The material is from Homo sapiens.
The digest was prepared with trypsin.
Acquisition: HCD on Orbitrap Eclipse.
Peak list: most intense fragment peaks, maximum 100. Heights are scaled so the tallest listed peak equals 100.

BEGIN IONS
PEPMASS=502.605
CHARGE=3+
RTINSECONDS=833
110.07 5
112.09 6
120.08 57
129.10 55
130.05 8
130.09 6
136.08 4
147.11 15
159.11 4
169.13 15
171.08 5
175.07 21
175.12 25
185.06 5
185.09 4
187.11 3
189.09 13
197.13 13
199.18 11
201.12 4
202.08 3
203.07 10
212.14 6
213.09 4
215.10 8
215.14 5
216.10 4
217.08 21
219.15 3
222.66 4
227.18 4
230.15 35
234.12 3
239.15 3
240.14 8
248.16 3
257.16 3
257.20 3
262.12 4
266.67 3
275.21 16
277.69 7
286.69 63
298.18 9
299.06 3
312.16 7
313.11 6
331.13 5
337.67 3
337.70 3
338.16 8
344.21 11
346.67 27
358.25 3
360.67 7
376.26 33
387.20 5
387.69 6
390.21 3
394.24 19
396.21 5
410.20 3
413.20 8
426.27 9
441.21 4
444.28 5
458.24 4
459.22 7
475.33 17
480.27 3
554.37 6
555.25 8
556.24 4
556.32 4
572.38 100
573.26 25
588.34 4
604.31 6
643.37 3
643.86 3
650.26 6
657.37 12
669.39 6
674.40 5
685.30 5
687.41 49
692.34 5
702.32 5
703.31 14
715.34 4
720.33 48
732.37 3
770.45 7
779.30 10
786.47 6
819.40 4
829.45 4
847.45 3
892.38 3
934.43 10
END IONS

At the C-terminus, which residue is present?
Lysine (K).

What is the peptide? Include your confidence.
DSQKNFVDPVTKK (secure)

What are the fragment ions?
y(1) 147.11
y(2) 275.21
y(3) 376.26
y(4) 475.33
y(5) 572.38
y(5) 2+ 286.69
y(6) 687.41
y(6) 2+ 344.21
y(7) 786.47
y(10) 2+ 588.34
b(2) 203.07
b(3) 331.13
b(4) 459.22
b(5) 573.26
b(6) 720.33
b(6) 2+ 360.67
b(7) 819.40
b(7) 2+ 410.20
b(8) 934.43
y(1)-H2O 129.10
y(1)-NH3 130.09
y(2)-H2O 257.20
y(3)-H2O 358.25
y(5)-H2O 554.37
y(5)-H2O 2+ 277.69
y(6)-H2O 669.39
y(11)-H2O 2+ 643.37
y(11)-NH3 2+ 643.86
b(2)-H2O 185.06
b(3)-H2O 313.11
b(4)-H2O 441.21
b(5)-H2O 555.25
b(5)-NH3 556.24
b(6)-H2O 702.32
b(6)-NH3 703.31
a(2) 175.07
a(6) 692.34
internal PV-CO 169.13
internal DP-CO 185.09
internal VD-CO 187.11
internal PV 197.13
internal VT 201.12
internal TK-H2O 212.14
internal DP 213.09
internal VD 215.10
internal SQ 216.10
internal TK 230.15
internal NF-CO 234.12
internal QK 257.16
internal NF 262.12
internal PVT 298.18
internal VDP 312.16
internal KNF 390.21
internal DPVT 413.20
internal PVTK 426.27
internal SQKN 458.24
F immonium 120.08

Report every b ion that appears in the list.
b2, b3, b4, b5, b6, b7 and b8.